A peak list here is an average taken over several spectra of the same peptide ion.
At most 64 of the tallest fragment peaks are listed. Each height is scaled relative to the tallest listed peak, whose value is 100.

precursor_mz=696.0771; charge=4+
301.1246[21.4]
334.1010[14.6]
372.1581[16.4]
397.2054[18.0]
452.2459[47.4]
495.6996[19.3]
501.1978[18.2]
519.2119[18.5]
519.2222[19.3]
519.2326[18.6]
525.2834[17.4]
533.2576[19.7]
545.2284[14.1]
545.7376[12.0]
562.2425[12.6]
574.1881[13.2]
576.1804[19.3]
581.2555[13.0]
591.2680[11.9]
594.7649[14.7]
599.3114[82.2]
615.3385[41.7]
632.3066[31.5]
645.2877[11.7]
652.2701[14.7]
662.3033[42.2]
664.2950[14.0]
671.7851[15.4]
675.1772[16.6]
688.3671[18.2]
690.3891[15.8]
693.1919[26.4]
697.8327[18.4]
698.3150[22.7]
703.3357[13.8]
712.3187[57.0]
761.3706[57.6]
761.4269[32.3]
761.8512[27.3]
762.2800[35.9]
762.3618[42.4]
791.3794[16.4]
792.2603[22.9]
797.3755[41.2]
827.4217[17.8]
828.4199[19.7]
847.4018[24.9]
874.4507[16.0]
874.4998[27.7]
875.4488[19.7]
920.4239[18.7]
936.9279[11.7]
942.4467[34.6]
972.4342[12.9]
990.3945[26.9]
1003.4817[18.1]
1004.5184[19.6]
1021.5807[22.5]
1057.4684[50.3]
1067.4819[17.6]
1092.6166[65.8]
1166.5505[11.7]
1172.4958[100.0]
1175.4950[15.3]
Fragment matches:
525.2834 y_4
761.4269 y_6
1004.5184 y_9
712.3187 y_13^2+
761.8512 y_14^2+
797.3755 y_15^2+
762.2800 b_7
990.3945 b_9
576.1804 b_5-H2O
762.3618 y_14^2+ 13C
Best hit: C[Carbamidomethyl]C[Carbamidomethyl]VSSPALDVVAVGC[Carbamidomethyl]SDGSVHVHNVR (good, 90%)
Mods: carbamidomethylation on C1, carbamidomethylation on C2 and carbamidomethylation on C15
Elemental formula: C113H185N37O39S3
Intensity explained: 20%
Residues whose order the peaks leave open: C1-A7, L8-D9, G14-D17, G18-V20, H21-V22, H23-R26

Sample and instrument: This sample is of Zea mays origin. Fragmentation by CID.